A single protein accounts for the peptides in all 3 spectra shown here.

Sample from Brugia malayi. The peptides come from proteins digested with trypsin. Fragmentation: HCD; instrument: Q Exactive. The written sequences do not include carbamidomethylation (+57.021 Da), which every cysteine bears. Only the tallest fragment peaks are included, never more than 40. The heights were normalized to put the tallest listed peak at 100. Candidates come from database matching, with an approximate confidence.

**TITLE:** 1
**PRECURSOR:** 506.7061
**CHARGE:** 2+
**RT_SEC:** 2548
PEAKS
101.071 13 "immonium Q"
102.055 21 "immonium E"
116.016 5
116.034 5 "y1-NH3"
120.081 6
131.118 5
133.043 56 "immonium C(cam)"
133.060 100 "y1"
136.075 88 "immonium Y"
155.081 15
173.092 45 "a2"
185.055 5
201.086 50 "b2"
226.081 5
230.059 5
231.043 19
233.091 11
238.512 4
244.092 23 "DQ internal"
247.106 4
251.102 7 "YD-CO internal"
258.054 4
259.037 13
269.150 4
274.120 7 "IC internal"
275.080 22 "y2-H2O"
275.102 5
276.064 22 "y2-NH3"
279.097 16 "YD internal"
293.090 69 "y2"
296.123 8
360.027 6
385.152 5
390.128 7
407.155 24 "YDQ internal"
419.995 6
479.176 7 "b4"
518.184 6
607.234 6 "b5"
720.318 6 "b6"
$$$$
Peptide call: AEYDQICN
Assignment confidence: confident, 99%
Other possibilities: none found

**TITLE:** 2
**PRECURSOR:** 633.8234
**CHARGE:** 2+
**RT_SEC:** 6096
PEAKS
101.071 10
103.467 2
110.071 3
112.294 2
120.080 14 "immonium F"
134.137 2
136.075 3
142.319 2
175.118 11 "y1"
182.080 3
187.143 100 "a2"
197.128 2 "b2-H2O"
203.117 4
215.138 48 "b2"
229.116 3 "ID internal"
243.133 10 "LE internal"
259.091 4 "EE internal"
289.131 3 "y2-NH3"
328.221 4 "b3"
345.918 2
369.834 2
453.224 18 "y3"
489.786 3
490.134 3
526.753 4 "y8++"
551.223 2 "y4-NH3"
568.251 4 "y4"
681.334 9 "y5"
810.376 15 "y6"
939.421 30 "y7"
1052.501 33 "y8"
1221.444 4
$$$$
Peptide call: TLLEEIDFMR
Assignment confidence: confident, 99%
Other possibilities: none found

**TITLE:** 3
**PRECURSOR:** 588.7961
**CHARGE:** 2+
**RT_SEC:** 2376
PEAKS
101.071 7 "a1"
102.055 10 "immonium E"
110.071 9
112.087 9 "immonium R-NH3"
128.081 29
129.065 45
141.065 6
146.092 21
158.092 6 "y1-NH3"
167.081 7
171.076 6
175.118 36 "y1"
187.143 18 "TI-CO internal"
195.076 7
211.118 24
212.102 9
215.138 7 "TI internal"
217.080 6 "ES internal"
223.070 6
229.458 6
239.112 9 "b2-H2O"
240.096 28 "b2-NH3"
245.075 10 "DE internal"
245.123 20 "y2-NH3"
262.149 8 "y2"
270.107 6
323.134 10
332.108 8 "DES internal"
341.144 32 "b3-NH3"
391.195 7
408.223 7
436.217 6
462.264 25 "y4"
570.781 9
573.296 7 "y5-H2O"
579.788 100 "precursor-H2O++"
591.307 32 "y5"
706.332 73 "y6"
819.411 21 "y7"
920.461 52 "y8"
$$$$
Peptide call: QQTIDESLSR
Assignment confidence: confident, 99%
Other possibilities: none found

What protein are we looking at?
Uncharacterized protein (Bm12386, A0A4E9F1V6).

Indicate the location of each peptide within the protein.
QQTIDESLSR (308-317), TLLEEIDFMR (961-970), AEYDQICN (1009-1016).

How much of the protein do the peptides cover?
Out of 1301 residues, 28; that is 2%.